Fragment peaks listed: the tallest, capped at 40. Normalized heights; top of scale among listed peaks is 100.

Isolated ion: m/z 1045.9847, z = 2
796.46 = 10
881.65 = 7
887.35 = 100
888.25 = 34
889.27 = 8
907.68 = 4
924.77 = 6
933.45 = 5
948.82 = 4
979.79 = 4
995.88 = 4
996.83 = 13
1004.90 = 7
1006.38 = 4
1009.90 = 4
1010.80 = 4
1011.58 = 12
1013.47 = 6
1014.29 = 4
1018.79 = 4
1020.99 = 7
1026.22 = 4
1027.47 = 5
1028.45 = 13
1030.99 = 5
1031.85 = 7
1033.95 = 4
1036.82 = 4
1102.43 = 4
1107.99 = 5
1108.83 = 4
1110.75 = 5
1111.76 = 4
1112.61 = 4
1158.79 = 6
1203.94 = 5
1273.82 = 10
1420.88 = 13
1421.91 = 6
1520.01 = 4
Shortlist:
1) LLSEEVFDFSQGEM[+15.9949]TQSK (90%)
Modifications: oxidation on M14; Molecular formula: C90H139N21O34S; Monoisotopic mass: 2089.9514 Da; Explained intensity: 19%; Cleavages seen: 7 of 17
Ion assignments:
y7 796.46
y8-NH3 907.68
y8 924.77
y9 1011.58
y10 1158.79
y11 1273.82
y12 1420.88
y12 M+1 1421.91
y13 1520.01

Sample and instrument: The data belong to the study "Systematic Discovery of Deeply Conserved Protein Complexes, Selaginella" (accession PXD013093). Sample organism: Selaginella moellendorffii. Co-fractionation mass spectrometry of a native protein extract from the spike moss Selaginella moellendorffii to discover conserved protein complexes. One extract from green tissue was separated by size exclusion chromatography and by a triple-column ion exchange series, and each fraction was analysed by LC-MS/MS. Experimental condition: run type: fraction series; material: green tissue; extract: native protein extract, size exclusion chromatography; fraction: SEC fraction 06. Digest: trypsin. Instrument used: Orbitrap Fusion Lumos. Fragment masses are of low resolution, good to about 0.5 m/z.